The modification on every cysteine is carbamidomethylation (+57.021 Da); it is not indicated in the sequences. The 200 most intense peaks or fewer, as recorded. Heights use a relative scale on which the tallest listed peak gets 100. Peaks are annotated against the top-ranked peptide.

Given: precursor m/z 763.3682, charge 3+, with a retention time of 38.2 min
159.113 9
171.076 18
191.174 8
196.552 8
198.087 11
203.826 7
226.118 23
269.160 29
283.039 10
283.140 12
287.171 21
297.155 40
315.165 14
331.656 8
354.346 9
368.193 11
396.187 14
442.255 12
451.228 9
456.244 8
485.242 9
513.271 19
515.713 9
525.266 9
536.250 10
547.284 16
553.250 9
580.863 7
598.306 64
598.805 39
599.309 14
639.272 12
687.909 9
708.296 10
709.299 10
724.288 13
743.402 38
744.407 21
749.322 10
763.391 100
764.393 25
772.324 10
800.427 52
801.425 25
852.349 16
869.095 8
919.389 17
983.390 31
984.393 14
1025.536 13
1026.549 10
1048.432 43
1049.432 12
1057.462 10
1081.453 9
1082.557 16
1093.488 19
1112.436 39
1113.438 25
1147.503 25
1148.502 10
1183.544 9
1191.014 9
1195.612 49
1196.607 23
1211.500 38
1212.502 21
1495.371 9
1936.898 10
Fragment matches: 547.284 [y6], 743.402 [y8], 800.427 [y9], 1025.536 [y11], 513.271 [y11^2+], 1082.557 [y12], 1195.612 [y13], 598.306 [y13^2+], 639.272 [b8], 1093.488 [b14], 315.165 [y7-NH3^2+], 749.322 [b10-H2O], 226.118 [int. PGA], 283.140 [int. GPQ], 297.155 [int. PGAA], 368.193 [int. PVGN], 396.187 [int. P[Oxidation]GPQ], 451.228 [int. PPGAAG], 598.805 [y13^2+ isotope], 599.309 [y13^2+ 2nd isotope], 744.407 [y8 isotope], 801.425 [y9 isotope], 1196.607 [y13 isotope]
Hits:
#1 GDSGPPGAAGPTGAP[Oxidation]GPQGPVGNTGAK 40%
Observed mass: 2287.083 Da

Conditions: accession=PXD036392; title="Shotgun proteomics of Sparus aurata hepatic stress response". Species: Sparus aurata. Recorded for this sample: material: liver; trial: net handling; time: 45 days. The protease used was trypsin. MS used: Q Exactive.